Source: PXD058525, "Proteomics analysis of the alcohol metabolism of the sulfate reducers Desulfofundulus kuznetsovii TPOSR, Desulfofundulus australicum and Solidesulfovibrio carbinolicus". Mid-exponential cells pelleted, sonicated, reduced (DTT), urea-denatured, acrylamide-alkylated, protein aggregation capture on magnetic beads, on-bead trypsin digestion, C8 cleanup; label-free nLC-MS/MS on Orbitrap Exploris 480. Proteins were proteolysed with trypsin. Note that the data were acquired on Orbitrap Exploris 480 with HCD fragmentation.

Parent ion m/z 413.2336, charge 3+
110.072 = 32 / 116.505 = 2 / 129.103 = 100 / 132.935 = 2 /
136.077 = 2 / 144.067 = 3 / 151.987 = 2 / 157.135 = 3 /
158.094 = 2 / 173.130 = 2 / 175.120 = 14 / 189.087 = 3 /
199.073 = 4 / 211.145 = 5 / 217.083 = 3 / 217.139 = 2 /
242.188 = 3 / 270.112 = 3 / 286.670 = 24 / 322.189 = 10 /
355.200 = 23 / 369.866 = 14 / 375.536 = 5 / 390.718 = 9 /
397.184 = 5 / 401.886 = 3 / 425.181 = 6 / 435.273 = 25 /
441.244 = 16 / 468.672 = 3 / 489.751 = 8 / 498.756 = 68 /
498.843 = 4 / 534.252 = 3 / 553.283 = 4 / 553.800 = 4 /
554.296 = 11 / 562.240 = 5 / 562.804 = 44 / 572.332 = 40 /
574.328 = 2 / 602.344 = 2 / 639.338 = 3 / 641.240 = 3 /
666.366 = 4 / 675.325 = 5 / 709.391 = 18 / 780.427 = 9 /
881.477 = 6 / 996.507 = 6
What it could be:
  LKDTAHHLFR, 99%
Modified residues: none
Molecular formula: C56H88N18O14
Calculated monoisotopic mass: 1236.6727 Da
Error: +5.0 ppm
Share of listed intensity explained: 69%
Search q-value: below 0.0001
Protein: Uncharacterized protein (C3Y92_19740, A0A4P6I5J0)
Neutral mass: 1236.679 Da
Interpreted peaks: 110.072 imm H, 158.094 y1-NH3, 175.120 y1, 189.087 internal DT-CO, 199.073 internal DT-H2O, 217.083 internal DT, 242.188 b2, 286.670 y4++, 322.189 y2, 355.200 y5++, 375.536 y9+++, 390.718 y6++, 425.181 internal DTAH, 435.273 y3, 441.244 y7++, 489.751 y8-H2O++, 498.756 y8++, 553.800 y9-H2O++, 554.296 y9-NH3++, 562.804 y9++, 572.332 y4, 666.366 b6, 709.391 y5, 780.427 y6, 881.477 y7, 996.507 y8